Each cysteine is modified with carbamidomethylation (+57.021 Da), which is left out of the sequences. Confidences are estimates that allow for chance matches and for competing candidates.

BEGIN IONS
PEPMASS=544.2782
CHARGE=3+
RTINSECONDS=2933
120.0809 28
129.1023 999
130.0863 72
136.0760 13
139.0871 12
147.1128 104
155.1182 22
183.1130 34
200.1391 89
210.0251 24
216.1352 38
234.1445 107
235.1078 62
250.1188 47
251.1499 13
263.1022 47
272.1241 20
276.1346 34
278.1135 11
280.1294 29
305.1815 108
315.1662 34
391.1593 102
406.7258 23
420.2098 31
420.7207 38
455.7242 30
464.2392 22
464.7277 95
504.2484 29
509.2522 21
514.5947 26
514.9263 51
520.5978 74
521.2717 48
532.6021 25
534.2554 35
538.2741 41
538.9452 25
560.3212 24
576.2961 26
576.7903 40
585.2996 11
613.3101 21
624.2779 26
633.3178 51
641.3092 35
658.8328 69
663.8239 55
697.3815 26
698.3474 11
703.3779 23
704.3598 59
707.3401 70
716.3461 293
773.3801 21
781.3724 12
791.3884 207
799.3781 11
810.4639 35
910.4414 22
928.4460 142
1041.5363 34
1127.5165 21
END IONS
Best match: AKDFQIHSAVNDASK (prob. 99%)
Theoretical neutral mass: 1629.8111 Da | Share of listed intensity explained: 86% | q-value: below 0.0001 | Protein's organism: Nematostella vectensis | Precursor neutral mass: 1629.813 Da | Order taken from the database: none
Assigned peaks: 120.0809 (F immonium), 129.1023 (y1-H2O), 130.0863 (y1-NH3), 147.1128 (y1), 183.1130 (b2-NH3), 200.1391 (b2), 216.1352 (y2-H2O), 234.1445 (y2), 235.1078 (internal DF-CO), 251.1499 (internal IH), 263.1022 (internal DF), 276.1346 (internal FQ), 305.1815 (y3), 315.1662 (b3), 391.1593 (internal DFQ), 420.2098 (y4), 420.7207 (b7++), 455.7242 (b8-NH3++), 464.2392 (b8++), 464.7277 (y9++), 504.2484 (internal DFQI), 520.5978 (y14+++), 521.2717 (y10++), 534.2554 (y5), 538.2741 (parent-H2O+++), 576.2961 (y11-H2O++), 576.7903 (y11-NH3++), 585.2996 (y11++), 633.3178 (y6), 658.8328 (y12++), 663.8239 (b12++), 703.3779 (b6), 704.3598 (y7), 707.3401 (y13-H2O++), 716.3461 (y13++), 773.3801 (y8-H2O), 791.3884 (y8), 910.4414 (b8-NH3), 928.4460 (y9), 1041.5363 (y10)

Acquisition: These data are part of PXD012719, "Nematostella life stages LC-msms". Biological source: Nematostella vectensis. Digestion enzyme: trypsin. How were the spectra acquired? On Q Exactive, using HCD.